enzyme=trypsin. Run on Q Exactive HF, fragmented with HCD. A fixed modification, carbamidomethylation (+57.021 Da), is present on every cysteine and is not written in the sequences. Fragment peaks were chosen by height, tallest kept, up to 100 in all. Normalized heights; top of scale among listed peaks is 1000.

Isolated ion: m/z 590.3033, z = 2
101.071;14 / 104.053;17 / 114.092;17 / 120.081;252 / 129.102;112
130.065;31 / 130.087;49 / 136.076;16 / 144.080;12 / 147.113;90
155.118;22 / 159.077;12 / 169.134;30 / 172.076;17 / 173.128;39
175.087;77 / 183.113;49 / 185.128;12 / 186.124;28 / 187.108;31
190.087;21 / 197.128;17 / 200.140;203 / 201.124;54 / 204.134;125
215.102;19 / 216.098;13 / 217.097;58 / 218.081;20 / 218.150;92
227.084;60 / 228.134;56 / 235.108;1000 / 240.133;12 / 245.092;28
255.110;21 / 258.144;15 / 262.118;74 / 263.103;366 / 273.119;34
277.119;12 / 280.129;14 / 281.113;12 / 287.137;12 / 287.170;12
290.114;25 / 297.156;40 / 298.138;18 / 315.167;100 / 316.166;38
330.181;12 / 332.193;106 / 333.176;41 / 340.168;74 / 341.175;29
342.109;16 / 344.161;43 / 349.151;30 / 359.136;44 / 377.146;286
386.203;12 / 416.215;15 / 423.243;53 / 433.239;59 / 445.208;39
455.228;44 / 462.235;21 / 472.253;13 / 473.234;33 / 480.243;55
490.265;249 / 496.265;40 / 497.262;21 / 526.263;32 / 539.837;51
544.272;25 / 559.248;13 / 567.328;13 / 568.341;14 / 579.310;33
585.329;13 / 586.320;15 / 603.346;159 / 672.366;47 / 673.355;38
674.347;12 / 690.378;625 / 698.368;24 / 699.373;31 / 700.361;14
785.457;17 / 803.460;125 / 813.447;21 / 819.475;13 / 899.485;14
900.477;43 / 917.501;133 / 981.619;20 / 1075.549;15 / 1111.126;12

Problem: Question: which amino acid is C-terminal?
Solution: K = lysine.

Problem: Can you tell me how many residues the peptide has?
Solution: Residue count: 11.

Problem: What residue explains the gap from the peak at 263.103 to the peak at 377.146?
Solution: The spacing comes out at 114.043. That corresponds to asparagine (N), residue mass 114.043.

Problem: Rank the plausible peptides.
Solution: DFNISLGTNAK, probability 99%

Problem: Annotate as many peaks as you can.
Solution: 120.081 (Imm-F), 129.102 (y1-H2O), 130.087 (y1-NH3), 147.113 (y1), 159.077 (internal-GT), 200.140 (y2-H2O), 201.124 (y2-NH3), 216.098 (internal-TN), 218.150 (y2), 228.134 (internal-NI), 235.108 (a2), 240.133 (internal-SLG-H2O), 245.092 (b2-H2O), 255.110 (internal-GTN-H2O), 258.144 (internal-SLG), 262.118 (internal-FN), 263.103 (b2), 273.119 (internal-GTN), 287.137 (internal-TNA), 315.167 (y3-NH3), 332.193 (y3), 349.151 (a3), 359.136 (b3-H2O), 377.146 (b3), 386.203 (internal-LGTN), 416.215 (y4-NH3), 433.239 (y4), 462.235 (internal-FNIS), 472.253 (y5-H2O), 473.234 (y5-NH3), 490.265 (y5), 559.248 (b5-H2O), 586.320 (y6-NH3), 603.346 (y6), 672.366 (y7-H2O), 673.355 (y7-NH3), 690.378 (y7), 785.457 (y8-H2O), 803.460 (y8), 900.477 (y9-NH3), 917.501 (y9)

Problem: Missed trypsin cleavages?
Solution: Count: 0.

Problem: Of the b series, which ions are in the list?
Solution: b2 and b3.

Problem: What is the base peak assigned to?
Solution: Peak at m/z 235.108, assigned a2: the first 2 residues (DF), charge 1+, minus CO.

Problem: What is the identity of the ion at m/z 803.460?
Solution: m/z 803.460 is identified as y8, representing the last 8 residues (ISLGTNAK), charge 1+.